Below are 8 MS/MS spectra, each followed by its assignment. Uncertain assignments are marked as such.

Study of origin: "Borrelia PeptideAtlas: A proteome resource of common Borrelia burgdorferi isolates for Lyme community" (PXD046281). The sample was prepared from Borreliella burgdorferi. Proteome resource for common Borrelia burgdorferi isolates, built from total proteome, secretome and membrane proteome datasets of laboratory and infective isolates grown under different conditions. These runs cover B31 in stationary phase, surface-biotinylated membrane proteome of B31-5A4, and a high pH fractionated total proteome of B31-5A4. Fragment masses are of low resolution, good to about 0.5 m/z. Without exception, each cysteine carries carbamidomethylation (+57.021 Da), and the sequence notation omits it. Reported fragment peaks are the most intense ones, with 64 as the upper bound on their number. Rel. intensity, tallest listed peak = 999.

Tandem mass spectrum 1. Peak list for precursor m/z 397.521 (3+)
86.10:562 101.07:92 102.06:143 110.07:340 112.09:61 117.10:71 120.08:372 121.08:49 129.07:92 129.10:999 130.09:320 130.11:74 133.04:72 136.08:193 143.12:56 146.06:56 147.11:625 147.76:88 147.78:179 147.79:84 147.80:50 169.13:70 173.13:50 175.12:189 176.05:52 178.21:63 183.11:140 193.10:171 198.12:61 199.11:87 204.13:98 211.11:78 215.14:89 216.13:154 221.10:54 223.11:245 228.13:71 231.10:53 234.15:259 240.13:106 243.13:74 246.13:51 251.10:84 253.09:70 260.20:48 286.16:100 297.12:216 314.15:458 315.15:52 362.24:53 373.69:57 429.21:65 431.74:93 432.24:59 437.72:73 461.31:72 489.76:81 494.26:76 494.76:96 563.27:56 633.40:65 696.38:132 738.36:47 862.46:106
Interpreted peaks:
129.10  y1-H2O
147.11  y1
86.10  imm L/I
110.07  imm H
234.15  y2
216.13  y2-H2O
696.38  y6-H3PO4
101.07  a1
199.11  b3^2
243.13  b2-NH3
260.20  b2
First choice: KMHIHT[+79.9663]ESK
Match probability: 75%
Alternatives: KMHIHTES[+79.9663]K 20%
The doubt is over which residue is modified.

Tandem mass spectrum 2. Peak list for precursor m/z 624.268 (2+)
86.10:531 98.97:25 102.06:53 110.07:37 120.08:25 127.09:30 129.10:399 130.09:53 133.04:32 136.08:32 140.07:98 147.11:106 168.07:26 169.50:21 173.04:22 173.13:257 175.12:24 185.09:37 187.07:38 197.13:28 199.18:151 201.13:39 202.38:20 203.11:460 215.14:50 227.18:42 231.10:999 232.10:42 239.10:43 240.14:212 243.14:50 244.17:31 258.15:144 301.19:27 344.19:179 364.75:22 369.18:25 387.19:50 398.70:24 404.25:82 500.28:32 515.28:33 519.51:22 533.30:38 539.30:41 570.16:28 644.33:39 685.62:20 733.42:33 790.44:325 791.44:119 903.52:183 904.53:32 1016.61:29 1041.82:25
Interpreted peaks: no ion series assigned
First choice: unidentified

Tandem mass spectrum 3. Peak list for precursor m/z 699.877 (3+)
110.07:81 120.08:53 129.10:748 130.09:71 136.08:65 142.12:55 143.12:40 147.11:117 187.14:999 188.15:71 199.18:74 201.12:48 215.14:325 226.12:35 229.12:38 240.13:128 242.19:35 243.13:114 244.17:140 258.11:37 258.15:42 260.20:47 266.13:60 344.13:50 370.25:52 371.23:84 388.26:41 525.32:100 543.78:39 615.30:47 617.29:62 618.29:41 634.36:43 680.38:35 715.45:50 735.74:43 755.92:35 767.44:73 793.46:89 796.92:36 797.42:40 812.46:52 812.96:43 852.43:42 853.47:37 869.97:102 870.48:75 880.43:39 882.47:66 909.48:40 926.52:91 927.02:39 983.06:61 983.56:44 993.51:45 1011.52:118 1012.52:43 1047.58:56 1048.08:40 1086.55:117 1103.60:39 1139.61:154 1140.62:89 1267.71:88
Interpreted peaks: no ion series assigned
First choice: unknown

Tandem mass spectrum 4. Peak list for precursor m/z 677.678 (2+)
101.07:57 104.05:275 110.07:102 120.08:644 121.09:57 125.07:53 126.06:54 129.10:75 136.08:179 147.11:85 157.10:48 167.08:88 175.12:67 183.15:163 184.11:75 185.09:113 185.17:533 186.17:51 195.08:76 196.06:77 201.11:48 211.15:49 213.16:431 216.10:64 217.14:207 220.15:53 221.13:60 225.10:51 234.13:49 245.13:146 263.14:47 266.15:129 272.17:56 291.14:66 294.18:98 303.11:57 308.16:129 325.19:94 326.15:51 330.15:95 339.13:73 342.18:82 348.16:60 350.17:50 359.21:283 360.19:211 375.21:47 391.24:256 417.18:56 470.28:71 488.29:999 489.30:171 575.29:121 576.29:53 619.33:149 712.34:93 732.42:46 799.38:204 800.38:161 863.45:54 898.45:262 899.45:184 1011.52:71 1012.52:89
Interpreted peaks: no ion series assigned
First choice: unknown

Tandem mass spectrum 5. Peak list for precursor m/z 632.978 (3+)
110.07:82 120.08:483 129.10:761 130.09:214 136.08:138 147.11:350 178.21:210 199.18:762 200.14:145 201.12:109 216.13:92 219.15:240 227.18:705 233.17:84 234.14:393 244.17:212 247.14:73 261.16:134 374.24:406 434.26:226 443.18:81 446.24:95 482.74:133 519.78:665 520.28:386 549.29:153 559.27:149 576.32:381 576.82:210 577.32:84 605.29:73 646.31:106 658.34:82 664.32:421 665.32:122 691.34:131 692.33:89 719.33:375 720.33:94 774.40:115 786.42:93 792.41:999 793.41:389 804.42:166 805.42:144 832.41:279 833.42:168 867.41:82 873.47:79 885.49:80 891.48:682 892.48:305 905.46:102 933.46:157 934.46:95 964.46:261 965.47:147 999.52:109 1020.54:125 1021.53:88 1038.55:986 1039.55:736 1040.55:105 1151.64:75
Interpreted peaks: no ion series assigned
First choice: not identified

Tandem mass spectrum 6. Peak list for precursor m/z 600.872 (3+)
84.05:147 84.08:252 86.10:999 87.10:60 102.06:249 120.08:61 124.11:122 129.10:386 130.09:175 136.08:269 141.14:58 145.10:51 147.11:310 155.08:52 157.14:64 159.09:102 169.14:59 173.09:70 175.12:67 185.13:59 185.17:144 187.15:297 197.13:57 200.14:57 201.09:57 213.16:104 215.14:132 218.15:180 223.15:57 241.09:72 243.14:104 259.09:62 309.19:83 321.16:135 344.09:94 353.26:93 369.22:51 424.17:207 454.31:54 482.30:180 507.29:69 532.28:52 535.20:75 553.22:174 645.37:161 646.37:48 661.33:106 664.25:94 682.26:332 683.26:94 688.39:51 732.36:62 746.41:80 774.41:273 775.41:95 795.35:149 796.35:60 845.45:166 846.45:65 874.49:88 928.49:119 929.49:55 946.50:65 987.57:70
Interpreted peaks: no ion series assigned
First choice: none found

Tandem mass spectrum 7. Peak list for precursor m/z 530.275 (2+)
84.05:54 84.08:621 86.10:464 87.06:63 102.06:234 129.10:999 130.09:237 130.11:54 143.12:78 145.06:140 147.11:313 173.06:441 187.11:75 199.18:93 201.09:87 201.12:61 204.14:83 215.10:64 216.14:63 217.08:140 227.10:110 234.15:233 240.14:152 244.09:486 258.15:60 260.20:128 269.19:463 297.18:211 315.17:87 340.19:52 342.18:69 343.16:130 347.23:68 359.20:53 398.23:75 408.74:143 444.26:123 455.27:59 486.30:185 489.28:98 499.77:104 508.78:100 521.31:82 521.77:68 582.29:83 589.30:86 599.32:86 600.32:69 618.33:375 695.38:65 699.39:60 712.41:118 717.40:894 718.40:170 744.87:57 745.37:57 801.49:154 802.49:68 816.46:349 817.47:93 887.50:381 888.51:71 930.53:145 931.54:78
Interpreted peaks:
129.10  y1-H2O
86.10  imm L/I
618.33  b5
147.11  y1
486.30  b4-NH3
930.53  y7
343.16  y3-H3PO4
260.20  y2
931.54  y7 isotope
First choice: KLFNDT[+79.9663]IK with an M+1 precursor
Match probability: 99%
Alternatives: none close

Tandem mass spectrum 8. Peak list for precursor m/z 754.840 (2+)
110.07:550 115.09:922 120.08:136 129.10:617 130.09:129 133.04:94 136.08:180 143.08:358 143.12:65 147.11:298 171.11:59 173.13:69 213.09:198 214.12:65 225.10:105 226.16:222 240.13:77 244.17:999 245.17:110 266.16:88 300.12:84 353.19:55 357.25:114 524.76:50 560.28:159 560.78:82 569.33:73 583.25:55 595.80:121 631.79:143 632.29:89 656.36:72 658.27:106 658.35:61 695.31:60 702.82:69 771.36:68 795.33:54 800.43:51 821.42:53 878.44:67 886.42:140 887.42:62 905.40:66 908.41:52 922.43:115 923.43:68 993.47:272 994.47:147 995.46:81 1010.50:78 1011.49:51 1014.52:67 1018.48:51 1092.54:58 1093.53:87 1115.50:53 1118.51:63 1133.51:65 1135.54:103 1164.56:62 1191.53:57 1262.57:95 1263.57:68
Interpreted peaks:
244.17  y2
129.10  y1-H2O
147.11  y1
226.16  y2-H2O
560.28  b5
795.33  y6
800.43  a8
First choice: KSQTN[+0.9840]GPNT[+79.9663]QQPK
Match probability: 60%
Alternatives: KSQ[+0.9840]TNGPNT[+79.9663]QQPK 10%; KS[+79.9663]Q[+0.9840]TNGPNTQQPK 10%; KSQ[+0.9840]T[+79.9663]NGPNTQQPK 5%; something unlisted 15%
The doubt is over which residue is modified.